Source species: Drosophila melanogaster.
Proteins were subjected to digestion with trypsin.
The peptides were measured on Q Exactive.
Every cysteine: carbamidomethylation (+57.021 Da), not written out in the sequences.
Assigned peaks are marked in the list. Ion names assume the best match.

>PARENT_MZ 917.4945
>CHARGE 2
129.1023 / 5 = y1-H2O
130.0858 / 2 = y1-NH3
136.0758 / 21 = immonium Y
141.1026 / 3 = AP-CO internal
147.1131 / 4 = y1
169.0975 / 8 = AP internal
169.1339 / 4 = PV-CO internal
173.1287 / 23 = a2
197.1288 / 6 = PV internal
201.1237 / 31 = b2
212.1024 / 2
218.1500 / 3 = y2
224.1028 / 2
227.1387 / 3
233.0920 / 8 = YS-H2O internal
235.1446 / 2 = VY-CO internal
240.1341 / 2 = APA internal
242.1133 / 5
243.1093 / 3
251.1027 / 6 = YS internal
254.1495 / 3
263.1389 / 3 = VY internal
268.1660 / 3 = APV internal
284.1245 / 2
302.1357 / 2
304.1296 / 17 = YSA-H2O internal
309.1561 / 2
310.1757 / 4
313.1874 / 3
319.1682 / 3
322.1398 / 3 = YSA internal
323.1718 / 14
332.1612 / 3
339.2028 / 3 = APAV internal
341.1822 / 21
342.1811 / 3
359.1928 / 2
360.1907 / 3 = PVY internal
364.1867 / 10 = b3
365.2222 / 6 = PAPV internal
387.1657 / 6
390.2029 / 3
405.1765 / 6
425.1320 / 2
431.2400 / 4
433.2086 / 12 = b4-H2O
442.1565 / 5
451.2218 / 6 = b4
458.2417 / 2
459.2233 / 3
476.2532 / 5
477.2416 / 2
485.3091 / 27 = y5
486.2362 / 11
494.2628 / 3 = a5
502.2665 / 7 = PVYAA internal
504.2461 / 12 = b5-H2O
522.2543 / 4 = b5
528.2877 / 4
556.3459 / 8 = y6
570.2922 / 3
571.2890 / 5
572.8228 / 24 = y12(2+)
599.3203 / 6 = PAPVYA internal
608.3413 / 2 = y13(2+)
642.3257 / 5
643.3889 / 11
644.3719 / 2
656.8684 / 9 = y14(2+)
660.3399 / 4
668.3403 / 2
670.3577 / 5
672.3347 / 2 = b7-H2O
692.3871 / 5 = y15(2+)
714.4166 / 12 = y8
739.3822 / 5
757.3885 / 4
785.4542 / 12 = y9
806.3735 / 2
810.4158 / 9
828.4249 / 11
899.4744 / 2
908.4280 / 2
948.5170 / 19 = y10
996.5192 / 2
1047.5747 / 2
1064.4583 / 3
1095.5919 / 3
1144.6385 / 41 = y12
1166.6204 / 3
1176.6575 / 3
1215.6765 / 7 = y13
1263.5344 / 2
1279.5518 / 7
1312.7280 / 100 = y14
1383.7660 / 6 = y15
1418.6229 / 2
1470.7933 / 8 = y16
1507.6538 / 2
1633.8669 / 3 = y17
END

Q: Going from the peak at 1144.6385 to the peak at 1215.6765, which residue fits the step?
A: Peak-to-peak difference 71.0380; matches alanine (A), residue mass 71.0371.

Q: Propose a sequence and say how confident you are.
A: TVYSAPAPVYAASAPAVAK [firm]

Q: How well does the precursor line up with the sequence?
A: Against the calculated m/z of 917.4909, the error is +3.9 ppm.

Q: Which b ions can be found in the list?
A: b2, b3, b4 and b5.

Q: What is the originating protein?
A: MIP24391p (Dmel\CG8541, Q9VS76), residues 195 to 213.

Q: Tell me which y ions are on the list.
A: y1, y2, y5, y6, y8, y9, y10, y12, y13, y14, y15, y16 and y17.